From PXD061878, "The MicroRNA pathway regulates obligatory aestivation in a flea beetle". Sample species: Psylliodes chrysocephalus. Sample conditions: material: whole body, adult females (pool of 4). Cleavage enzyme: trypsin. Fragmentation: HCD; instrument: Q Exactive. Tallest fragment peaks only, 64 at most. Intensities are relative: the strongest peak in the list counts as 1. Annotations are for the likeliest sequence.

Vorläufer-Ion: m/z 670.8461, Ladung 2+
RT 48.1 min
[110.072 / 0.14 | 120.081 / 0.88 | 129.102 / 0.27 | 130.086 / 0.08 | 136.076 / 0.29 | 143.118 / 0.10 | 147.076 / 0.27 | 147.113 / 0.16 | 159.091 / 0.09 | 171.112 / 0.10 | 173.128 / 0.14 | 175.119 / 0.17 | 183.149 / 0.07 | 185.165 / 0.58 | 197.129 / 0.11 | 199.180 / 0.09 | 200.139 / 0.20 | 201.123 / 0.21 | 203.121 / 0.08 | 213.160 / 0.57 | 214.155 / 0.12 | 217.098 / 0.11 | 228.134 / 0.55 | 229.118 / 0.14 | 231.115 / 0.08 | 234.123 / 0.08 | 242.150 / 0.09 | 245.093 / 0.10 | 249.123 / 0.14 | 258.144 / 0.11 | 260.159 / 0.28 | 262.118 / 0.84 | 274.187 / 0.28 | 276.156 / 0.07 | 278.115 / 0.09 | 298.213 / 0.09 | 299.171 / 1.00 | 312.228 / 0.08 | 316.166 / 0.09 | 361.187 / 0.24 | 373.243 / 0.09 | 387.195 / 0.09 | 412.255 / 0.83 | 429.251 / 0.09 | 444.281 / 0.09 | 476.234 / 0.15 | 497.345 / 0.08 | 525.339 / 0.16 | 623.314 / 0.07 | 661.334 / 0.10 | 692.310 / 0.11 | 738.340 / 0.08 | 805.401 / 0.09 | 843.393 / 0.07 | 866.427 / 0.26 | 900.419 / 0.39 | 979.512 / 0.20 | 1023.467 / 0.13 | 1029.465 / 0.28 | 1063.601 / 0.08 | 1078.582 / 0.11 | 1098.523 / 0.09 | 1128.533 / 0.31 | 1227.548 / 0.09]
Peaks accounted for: 175.119 y1, 274.187 y2, 843.393 y7, 900.419 y8, 1029.465 y9, 1128.533 y10, 213.160 b2, 312.228 b3, 185.165 a2, 120.081 Imm-F, 136.076 Imm-Y
Proposed peptide: LVVEGSGYFDVR
Match probability: 98%
Alternative assignments: n/a
Mods: none
Chemical formula: C61H93N15O19
Calculated monoisotopic mass: 1339.6772 Da
Precursor error: +0.3 ppm
Explained intensity: 29%
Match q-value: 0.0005
Protein's organism: Psylliodes chrysocephalus
Observed mass: 1339.678 Da
Stretches of unproven order: L1-V2, S6-D10